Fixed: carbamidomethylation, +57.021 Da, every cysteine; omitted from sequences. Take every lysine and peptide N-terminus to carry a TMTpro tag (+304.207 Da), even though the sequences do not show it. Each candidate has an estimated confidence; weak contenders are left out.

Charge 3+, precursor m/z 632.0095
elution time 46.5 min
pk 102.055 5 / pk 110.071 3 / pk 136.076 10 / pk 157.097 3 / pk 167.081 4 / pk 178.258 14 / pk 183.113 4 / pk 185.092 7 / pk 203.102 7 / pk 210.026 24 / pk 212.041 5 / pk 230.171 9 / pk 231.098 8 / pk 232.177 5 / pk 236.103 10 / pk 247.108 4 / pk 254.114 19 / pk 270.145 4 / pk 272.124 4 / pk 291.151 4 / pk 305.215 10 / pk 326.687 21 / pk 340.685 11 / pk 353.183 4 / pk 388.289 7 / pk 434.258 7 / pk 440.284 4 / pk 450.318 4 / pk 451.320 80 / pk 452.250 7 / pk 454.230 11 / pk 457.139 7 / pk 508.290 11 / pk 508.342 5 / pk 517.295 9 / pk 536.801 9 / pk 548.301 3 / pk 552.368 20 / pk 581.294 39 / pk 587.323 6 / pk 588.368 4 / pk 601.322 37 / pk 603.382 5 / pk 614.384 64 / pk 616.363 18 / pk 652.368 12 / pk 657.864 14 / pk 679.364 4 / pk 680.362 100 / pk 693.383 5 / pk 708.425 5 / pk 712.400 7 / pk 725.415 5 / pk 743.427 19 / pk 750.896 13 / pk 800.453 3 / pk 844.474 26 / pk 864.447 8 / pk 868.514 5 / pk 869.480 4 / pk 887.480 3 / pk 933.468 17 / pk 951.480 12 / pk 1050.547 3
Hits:
1) M(ox)EVPSSVTEYK, probability 99%
Molecular formula: C71[13C]14H138N14[15N]4O27S | Monoisotopic mass: 1893.0051 Da | Share of listed intensity explained: 61% | Taxon: Mus musculus | Residues whose order the peaks leave open: P4-S5
Interpreted peaks: b3 (680.36), y1 (451.32), y2 (614.38), b2 (581.29), y4 (844.47), y3 (743.43), internal-PSS-H2O (254.11), b3-CH4SO (616.36), b6-H2O (933.47), a3 (652.37), b6 (951.48), cleaved tag (305.22), immonium Y (136.08), b2-CH4SO (517.30), internal-TE (231.10), b5 (864.45), internal-PS (185.09), internal-TE-CO (203.10), b1 (452.25), y3-H2O (725.42), immonium E (102.06), internal-PS-H2O (167.08), internal-PSS (272.12), b5-CH4SO (800.45), b7 (1050.55), internal-PS-CO (157.10), b6-CH4SO (887.48)

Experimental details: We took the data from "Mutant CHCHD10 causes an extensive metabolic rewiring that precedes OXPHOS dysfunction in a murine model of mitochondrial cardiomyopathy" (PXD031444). Sample: Mus musculus. Recorded for this sample: material: heart. Cleaved with trypsin. MS instrument: Orbitrap Fusion Lumos | fragmentation: HCD.